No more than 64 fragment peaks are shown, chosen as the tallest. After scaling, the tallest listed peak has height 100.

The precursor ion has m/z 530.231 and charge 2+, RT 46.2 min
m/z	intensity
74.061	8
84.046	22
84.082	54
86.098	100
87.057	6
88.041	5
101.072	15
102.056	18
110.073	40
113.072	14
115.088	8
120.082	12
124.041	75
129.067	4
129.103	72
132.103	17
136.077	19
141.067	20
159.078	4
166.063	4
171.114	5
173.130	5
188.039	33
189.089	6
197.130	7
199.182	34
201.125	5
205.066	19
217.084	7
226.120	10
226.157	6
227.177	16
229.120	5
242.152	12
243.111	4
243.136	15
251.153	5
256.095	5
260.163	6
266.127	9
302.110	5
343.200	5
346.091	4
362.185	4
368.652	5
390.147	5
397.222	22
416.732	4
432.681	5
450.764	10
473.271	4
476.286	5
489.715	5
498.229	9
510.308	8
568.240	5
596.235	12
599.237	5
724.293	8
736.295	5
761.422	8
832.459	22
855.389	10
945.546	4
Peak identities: y1 +L at 132.10 | y2 +Q at 260.16 | y3 +H at 397.22 | y4 +I at 510.31 | y7 +DDD at 855.39 | b2 +GM(ox) at 205.07 | y2-H2O at 242.15 | y2-NH3 at 243.14 | b2-CH4SO at 141.07 | b3-CH4SO at 256.10 | b6-CH4SO at 599.24 | b7-CH4SO at 736.30 | p-CH4SO 2+ at 498.23 | DDD internal at 346.09 | immonium Q-NH3 at 84.05 | immonium L/I at 86.10 | immonium D at 88.04 | immonium Q at 101.07 | immonium H at 110.07
Call: GM(ox)DDDIHQL
Estimated probability: 0.99
Mods: oxidation on M2 | Elemental formula: C42H66N12O18S | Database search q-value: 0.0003 | Organism: Homo sapiens | Observed mass: 1058.447 Da

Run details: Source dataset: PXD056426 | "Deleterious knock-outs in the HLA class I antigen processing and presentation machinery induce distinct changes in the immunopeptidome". Sample organism: Homo sapiens. The workflow contained no protease digestion step. Mass spectrometer: Q Exactive HF. Fragmentation method: HCD.